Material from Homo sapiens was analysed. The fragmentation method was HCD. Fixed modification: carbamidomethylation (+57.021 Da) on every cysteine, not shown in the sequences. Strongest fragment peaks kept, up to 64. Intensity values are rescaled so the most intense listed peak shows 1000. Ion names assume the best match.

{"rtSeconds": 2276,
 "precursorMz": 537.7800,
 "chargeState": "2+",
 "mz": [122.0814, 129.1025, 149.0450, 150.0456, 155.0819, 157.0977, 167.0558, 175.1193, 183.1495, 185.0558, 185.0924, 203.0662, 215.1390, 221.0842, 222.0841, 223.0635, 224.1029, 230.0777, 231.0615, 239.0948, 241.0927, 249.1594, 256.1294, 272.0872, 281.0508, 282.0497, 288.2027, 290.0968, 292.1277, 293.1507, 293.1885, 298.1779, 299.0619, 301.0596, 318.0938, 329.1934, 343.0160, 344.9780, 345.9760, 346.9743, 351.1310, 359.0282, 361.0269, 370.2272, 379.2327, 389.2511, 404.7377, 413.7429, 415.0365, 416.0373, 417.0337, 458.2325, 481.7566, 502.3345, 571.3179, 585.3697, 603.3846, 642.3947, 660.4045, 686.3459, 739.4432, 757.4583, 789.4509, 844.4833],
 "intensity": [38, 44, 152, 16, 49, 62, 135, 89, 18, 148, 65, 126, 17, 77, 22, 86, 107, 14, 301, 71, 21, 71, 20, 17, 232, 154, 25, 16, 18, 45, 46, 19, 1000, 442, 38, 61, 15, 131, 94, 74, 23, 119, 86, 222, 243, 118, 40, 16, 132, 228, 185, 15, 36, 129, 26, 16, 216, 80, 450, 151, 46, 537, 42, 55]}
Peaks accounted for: 175.1193 [y1]; 288.2027 [y2]; 389.2511 [y3]; 502.3345 [y4]; 603.3846 [y5]; 660.4045 [y6]; 757.4583 [y7]; 379.2327 [y7 2+]; 844.4833 [y8]; 231.0615 [b2]; 318.0938 [b3]; 585.3697 [y5-H2O]; 293.1885 [y5-H2O 2+]; 642.3947 [y6-H2O]; 739.4432 [y7-H2O]; 370.2272 [y7-H2O 2+]; 413.7429 [y8-H2O 2+]; 203.0662 [a2]; 290.0968 [a3]; 256.1294 [internal PGT]
Top hit: DN[Deamidated]SPGTLTLR
Estimated confidence: good, 90%
Monoisotopic mass: 1073.5353 Da | Mass error: +9.4 ppm | Matched intensity: 38% | Cleavages seen: 8 of 9 | Neutral mass: 1073.545 Da | Stretches of unproven order: D1-N2